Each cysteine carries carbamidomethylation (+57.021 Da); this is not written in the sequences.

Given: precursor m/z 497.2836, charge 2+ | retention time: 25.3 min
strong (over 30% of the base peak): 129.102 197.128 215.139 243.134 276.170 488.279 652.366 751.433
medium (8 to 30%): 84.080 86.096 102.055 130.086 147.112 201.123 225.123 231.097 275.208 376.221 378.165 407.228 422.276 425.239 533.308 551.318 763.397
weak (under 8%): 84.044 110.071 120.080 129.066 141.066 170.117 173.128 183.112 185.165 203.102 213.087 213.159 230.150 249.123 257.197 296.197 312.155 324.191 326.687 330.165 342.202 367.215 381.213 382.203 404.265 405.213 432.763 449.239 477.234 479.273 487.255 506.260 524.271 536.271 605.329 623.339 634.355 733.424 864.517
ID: ELVTEFKK
Probability correct: 99%
Modifications: none | Precursor error: -1.6 ppm | Backbone bonds with an ion: 7 of 7 | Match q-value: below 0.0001 | Measured neutral mass: 992.553 Da | Order not shown by the fragments: none
Explained peaks: 84.04 [imm. E-H2O] | 84.08 [imm. K-NH3] | 86.10 [imm. L/I] | 102.06 [a1] | 120.08 [imm. F] | 129.10 [y1-H2O] | 130.09 [y1-NH3] | 147.11 [y1] | 173.13 [internal VT-CO] | 183.11 [internal VT-H2O] | 185.17 [internal LV-CO] | 201.12 [internal VT] | 203.10 [internal TE-CO] | 213.09 [internal TE-H2O] | 213.16 [internal LV] | 215.14 [a2] | 225.12 [b2-H2O] | 231.10 [internal TE] | 243.13 [b2] | 257.20 [y2-H2O] | 275.21 [y2] | 276.17 [internal FK] | 312.16 [internal VTE-H2O] | 324.19 [b3-H2O] | 326.69 [y5 2+] | 330.17 [internal VTE] | 342.20 [b3] | 367.22 [y6-H2O 2+] | 376.22 [y6 2+] | 378.17 [internal TEF] | 404.27 [y3-H2O] | 405.21 [internal EFK] | 422.28 [y3] | 425.24 [b4-H2O] | 432.76 [y7 2+] | 477.23 [internal VTEF] | 488.28 [precursor-H2O 2+] | 506.26 [internal TEFK] | 533.31 [y4-H2O] | 551.32 [y4] | 634.36 [y5-H2O] | 652.37 [y5] | 733.42 [y6-H2O] | 751.43 [y6] | 864.52 [y7]

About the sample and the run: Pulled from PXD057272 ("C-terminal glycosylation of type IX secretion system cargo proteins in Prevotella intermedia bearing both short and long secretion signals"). The sample material stems from Prevotella intermedia ATCC 25611 = DSM 20706. Experimental condition: strain: ATCC 25611; medium: brain-heart infusion and tryptic soy broth with hemin, vitamin K and cysteine; time: 24 h growth. Digested with trypsin. Measured on Orbitrap Fusion Lumos.